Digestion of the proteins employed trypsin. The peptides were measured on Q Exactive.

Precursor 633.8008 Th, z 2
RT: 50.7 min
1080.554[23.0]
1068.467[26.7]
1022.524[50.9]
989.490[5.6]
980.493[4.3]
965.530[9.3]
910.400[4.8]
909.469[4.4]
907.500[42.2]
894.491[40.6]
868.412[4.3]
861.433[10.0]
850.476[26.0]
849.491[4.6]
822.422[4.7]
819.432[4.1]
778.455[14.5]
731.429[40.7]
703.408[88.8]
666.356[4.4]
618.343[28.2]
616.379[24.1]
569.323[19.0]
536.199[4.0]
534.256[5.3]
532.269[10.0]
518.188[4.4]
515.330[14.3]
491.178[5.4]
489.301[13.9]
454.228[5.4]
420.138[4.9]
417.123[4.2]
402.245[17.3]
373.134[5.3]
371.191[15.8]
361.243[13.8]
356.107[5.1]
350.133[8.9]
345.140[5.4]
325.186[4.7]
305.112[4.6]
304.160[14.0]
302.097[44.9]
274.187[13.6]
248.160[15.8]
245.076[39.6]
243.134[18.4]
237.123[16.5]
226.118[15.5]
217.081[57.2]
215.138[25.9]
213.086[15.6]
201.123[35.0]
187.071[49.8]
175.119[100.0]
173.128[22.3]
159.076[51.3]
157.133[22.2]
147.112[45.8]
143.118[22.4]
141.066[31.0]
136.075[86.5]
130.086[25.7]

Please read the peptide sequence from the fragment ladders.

In neutral form, the 2+ precursor at m/z 633.8008 has a mass of 1265.587 Da.

Reading the y ions from the C-terminus, with water plus a proton (19.018) as the start:
y1 175.119: +156.101 = R
y2 274.187: +99.068 = V
y3 402.245: +128.058 = Q
y4 515.330: +113.085 = L/I
y5 616.379: +101.049 = T
y6 703.408: +87.029 = S
y7 850.476: +147.068 = F
y8 907.500: +57.024 = G
y9 1022.524: +115.024 = D
What is left from the last y ion to MH+: 244.07 = a mass that would fit D + E, or M(+15.99) + P

Take a proton (1.007) as the start and read the b series from the N-terminus:
b2 245.076: +244.069 = a mass that would fit D + E, or M(+15.99) + P
b4 417.123: +172.047 = a mass that would fit D + G

Sequence with mass gaps: [244.069 Da]DGFSTLQVR. I and L are not distinguished.

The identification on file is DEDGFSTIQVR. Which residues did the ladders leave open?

244.069 Da is DE, whose residues add up to 244.070.
The whole peptide comes to 1265.589 Da, against 1265.587 measured.

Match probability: 99%
What each peak is: y1 +R at 175.12, y2 +V at 274.19, y3 +Q at 402.25, y4 +I at 515.33, y5 +T at 616.38, y6 +S at 703.41, y7 +F at 850.48, y8 +G at 907.50, y9 +D at 1022.52, b2 +DE at 245.08, b4 +DG at 417.12, a2 at 217.08, int EDG at 302.10